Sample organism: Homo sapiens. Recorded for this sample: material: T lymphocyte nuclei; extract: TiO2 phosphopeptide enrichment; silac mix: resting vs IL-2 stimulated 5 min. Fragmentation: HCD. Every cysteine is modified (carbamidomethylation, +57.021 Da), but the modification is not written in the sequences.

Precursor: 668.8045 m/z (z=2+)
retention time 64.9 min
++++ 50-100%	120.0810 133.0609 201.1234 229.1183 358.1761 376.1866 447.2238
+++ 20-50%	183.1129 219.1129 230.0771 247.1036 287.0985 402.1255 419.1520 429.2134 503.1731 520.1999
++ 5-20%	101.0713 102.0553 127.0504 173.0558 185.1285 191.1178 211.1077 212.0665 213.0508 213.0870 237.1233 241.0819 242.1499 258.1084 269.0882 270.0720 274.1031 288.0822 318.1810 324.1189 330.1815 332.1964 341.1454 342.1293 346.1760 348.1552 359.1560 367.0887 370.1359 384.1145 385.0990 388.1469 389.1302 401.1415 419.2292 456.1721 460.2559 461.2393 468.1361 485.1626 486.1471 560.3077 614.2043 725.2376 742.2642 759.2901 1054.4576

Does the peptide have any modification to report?
Yes. On the peptide: deamidation on N9.

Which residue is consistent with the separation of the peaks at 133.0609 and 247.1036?
Measured gap 114.0427 versus residue mass 114.0429: a match to asparagine (N).

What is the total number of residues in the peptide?
Residue count: 12.

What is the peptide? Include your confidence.
EVFAIQETN[+0.9840]GNN
Confidence: very strong

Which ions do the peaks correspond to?
y1 (133.06), y2 (247.10), y4 (419.15), y5 (520.20), b2 (229.12), b3 (376.19), b4 (447.22), b5 (560.31), y2-NH3 (230.08), y3-NH3 (287.10), y4-H2O (401.14), y4-NH3 (402.13), y5-NH3 (503.17), y7-H2O (759.29), b2-H2O (211.11), b3-H2O (358.18), b4-H2O (429.21), a1 (102.06), a2 (201.12), a4 (419.23), internal N[+0.9840]G (173.06), internal AI (185.13), internal FA-CO (191.12), internal FA (219.11), internal IQ (242.15), internal QE (258.11), internal TN[+0.9840]G (274.10), internal VFA (318.18), internal FAI (332.20), internal QET-H2O (341.15), internal QET (359.16), internal TN[+0.9840]GN (388.15), internal FAIQ (460.26), immonium Q (101.07), immonium F (120.08)

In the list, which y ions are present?
y1, y2, y4 and y5.

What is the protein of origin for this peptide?
Nuclear body protein SP140 (SP140, Q13342), residues 856 to 867.

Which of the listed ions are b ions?
b2, b3, b4 and b5.